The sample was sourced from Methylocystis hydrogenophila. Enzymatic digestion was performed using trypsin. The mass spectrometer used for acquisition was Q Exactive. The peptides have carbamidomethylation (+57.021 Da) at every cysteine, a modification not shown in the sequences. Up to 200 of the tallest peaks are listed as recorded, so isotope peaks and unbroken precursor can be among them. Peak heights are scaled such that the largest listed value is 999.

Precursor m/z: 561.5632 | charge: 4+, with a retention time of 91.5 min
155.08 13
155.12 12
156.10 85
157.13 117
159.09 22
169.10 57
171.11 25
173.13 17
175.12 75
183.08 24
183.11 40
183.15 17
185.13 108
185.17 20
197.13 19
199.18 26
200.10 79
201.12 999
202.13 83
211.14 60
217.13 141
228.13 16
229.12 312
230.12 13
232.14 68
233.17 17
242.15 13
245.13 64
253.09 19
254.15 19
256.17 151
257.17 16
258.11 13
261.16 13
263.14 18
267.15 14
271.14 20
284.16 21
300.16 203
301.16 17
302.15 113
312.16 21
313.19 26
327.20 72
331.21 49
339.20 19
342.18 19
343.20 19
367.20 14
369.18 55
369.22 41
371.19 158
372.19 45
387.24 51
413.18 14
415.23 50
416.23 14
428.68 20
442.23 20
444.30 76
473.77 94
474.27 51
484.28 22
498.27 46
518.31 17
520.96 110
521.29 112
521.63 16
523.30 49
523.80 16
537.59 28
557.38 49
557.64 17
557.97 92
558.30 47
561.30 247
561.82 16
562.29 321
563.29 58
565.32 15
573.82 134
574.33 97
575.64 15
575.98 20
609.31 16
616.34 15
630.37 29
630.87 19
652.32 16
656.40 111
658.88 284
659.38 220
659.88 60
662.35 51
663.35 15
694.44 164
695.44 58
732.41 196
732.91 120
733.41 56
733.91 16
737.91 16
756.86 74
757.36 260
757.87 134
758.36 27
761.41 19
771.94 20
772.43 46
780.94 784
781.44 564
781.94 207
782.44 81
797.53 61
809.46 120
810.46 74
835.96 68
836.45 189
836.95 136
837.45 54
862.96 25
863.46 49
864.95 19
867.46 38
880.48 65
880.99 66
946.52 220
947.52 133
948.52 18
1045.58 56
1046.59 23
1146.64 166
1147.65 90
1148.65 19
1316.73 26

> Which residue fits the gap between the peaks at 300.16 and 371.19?
That is a gap of 71.03, so it matches alanine (A) (residue mass 71.04).

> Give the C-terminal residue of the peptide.
It is arginine (R).

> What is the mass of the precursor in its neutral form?
Neutral mass: 2242.224 Da; formula: (m/z − 1.00728) × 4.

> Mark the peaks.
157.13: int(IA-CO)
171.11: int(GI)
175.12: y1
185.13: int(IA)
200.10: int(AQ)
201.12: a2
202.13: a2 isotope
217.13: int(PF-CO)
229.12: b2
230.12: b2 isotope
232.14: y2
245.13: int(PF)
253.09: int(HD)
256.17: int(IAA)
257.17: int(IAA) isotope
300.16: b3
301.16: b3 isotope
302.15: int(PFG)
313.19: int(IAQ)
327.20: int(AAIA)
331.21: y3
343.20: a4
371.19: b4
372.19: b4 isotope
415.23: int(PFGI)
416.23: int(PFGI) isotope
444.30: y4
473.77: y8++
474.27: y8++ isotope
484.28: b5
520.96: y14+++
521.29: y14+++ isotope
521.63: y14+++ 2nd isotope
523.30: y9++
523.80: y9++ isotope
557.38: y5
573.82: y10++
574.33: y10++ isotope
630.37: y11++
630.87: y11++ isotope
658.88: y12++
659.38: y12++ isotope
659.88: y12++ 2nd isotope
694.44: y6
695.44: y6 isotope
732.41: y13++
732.91: y13++ isotope
733.41: y13++ 2nd isotope
733.91: y13++ 3rd isotope
771.94: y14-H2O++
772.43: y14-NH3++
780.94: y14++
781.44: y14++ isotope
781.94: y14++ 2nd isotope
782.44: y14++ 3rd isotope
809.46: y7
810.46: y7 isotope
835.96: y15-H2O++
836.45: y15-NH3++
836.95: y15-NH3++ isotope
837.45: y15-NH3++ 2nd isotope
880.48: y16++
880.99: y16++ isotope
946.52: y8
947.52: y8 isotope
948.52: y8 2nd isotope
1045.58: y9
1046.59: y9 isotope
1146.64: y10
1147.65: y10 isotope
1148.65: y10 2nd isotope
1316.73: y12

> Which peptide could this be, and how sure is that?
- DIAAIAQPFGITVHDHLIVGR [0.99]

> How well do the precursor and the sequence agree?
The calculated m/z is 561.5628, so the error is +0.6 ppm.

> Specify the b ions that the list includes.
b2, b3, b4 and b5.

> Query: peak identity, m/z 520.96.
The ion y14+++ accounts for m/z 520.96: the last 14 residues (PFGITVHDHLIVGR), charge 3+.